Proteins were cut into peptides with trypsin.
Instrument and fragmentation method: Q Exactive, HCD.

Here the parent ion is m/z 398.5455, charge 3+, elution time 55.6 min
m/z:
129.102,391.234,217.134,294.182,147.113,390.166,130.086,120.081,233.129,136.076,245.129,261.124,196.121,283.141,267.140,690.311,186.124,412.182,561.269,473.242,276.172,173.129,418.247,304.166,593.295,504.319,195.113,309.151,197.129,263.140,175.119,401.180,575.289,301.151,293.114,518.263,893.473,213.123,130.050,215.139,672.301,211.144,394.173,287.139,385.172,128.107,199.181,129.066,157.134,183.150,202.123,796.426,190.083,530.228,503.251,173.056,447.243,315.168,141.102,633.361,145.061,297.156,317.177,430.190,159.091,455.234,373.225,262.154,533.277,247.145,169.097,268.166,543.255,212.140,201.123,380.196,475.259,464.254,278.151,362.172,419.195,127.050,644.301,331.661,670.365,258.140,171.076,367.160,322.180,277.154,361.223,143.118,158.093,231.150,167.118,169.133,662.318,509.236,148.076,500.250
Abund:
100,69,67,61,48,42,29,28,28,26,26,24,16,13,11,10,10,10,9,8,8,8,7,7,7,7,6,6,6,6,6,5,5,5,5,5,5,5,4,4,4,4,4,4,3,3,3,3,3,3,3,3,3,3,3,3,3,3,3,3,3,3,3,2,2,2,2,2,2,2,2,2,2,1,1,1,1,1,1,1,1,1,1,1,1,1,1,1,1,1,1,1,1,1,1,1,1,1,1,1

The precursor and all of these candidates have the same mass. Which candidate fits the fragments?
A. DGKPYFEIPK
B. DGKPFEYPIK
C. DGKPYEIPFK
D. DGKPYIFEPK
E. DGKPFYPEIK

(C)

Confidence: almost certain
Ions assigned: Imm-F = 120.081; y1-H2O = 129.102; y1-NH3 = 130.086; Imm-Y = 136.076; a2 = 145.061; y1 = 147.113; b2 = 173.056; y3++ = 196.121; y2-H2O = 276.172; y2-NH3 = 277.154; b3-H2O = 283.141; y2 = 294.182; b3 = 301.151; y3-H2O = 373.225; b4-H2O = 380.196; int PYE = 390.166; y3 = 391.234; y7++ = 447.243; int PYEI = 503.251; y4 = 504.319; int KPYE = 518.263; a5 = 533.277; b5-H2O = 543.255; b5 = 561.269; y5 = 633.361; a6 = 662.318; b6-H2O = 672.301; b6 = 690.311; y6 = 796.426; y7 = 893.473